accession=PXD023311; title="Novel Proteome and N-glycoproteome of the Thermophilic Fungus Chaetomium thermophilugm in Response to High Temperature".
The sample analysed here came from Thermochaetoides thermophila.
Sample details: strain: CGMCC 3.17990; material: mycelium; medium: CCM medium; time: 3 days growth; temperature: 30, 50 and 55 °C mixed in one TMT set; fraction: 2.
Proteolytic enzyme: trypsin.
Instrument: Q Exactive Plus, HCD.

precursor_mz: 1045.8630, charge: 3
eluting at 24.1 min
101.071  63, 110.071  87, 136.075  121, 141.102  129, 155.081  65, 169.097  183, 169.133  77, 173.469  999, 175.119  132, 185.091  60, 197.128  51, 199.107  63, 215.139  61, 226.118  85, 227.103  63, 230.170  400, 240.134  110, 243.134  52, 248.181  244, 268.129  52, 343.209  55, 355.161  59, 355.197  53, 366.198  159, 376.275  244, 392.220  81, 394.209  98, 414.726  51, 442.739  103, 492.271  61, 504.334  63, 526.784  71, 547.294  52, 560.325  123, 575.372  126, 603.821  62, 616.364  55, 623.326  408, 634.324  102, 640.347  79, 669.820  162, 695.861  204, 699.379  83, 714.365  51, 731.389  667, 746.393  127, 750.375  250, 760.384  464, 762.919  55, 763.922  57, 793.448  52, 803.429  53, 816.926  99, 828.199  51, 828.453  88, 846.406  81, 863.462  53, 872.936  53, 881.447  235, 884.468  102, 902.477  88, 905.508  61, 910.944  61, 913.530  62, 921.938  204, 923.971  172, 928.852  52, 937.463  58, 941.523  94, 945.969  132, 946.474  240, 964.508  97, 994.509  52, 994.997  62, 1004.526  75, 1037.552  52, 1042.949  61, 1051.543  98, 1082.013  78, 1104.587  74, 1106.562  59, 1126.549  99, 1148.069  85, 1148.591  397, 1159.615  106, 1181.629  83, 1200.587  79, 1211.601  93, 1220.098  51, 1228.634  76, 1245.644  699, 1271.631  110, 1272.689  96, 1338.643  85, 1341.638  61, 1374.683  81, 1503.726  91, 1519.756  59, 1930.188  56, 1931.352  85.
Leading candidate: [TMT6plex]-RTEDPIYTGQEIEEPPSTISSVNTSR - 0.99
Formula: C130[13C]4H216N35[15N]O50
Calculated mass: 3134.5571 Da
Error: +3.2 ppm
Bonds covered: 17 of 25
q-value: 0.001
Protein's organism: Chaetomium thermophilum
Assignments: 101.071 is imm Q; 136.075 is imm Y; 175.119 is y1; 185.091 is int(PS); 197.128 is int(TI-H2O); 199.107 is int(EP-CO); 215.139 is int(TI); 227.103 is int(EP); 230.170 is whole tag; 243.134 is int(EI); 366.198 is b4(2+); 414.726 is b5(2+); 616.364 is b3; 623.326 is y12(2+); 695.861 is b10(2+); 714.365 is b4-NH3; 731.389 is b4; 750.375 is y7; 760.384 is b11(2+); 816.926 is b12(2+); 863.462 is y8; 872.936 is b13-NH3(2+); 881.447 is b13(2+); 913.530 is a6; 937.463 is y17(2+); 941.523 is b6; 945.969 is b14(2+); 946.474 is b14(2+) M+1; 964.508 is y9; 1051.543 is y10; 1104.587 is b7; 1148.591 is y11; 1245.644 is y12; 1271.631 is b21-H2O(2+); 1374.683 is y13; 1503.726 is y14; 1519.756 is b11